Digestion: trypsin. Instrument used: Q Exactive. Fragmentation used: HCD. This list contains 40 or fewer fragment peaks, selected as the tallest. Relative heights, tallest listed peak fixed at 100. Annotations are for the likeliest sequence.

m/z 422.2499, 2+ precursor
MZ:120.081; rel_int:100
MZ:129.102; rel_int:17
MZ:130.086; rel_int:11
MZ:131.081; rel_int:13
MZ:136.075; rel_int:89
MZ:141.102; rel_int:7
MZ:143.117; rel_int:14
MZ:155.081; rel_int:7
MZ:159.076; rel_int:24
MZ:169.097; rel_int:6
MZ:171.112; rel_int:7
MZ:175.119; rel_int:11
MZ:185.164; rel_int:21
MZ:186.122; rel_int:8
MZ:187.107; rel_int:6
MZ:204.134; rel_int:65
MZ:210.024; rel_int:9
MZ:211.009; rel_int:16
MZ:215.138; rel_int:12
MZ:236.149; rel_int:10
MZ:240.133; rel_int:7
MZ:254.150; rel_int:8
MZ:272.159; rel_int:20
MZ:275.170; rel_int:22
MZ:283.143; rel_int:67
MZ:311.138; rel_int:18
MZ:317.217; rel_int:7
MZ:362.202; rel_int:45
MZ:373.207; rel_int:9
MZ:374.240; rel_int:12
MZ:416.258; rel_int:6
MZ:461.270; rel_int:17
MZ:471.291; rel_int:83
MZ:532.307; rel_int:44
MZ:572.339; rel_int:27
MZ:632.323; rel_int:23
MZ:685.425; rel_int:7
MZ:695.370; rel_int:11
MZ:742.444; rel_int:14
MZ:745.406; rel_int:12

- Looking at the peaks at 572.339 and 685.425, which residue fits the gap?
  Gap of 113.086 observed, consistent with residue mass 113.084 for leucine or isoleucine (L/I).

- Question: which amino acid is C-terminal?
  Lysine, K.

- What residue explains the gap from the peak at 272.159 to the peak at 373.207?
  Subtraction gives 101.048, which matches the residue mass of threonine (T) (101.048).

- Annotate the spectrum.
  374.240 y3, 471.291 y4, 236.149 y4²⁺, 572.339 y5, 685.425 y6, 742.444 y7, 159.076 b2, 272.159 b3, 373.207 b4, 129.102 y1-H2O, 130.086 y1-NH3, 254.150 b3-H2O, 131.081 a2

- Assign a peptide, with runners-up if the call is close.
  TGITPNIK
Match probability: 99%

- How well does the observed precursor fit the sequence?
  A theoretical m/z of 422.2504 puts the error at -1.1 ppm.

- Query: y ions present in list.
  y3, y4, y5, y6 and y7.

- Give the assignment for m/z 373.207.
  m/z 373.207 is b4: the first 4 residues (TGIT), charge 1+.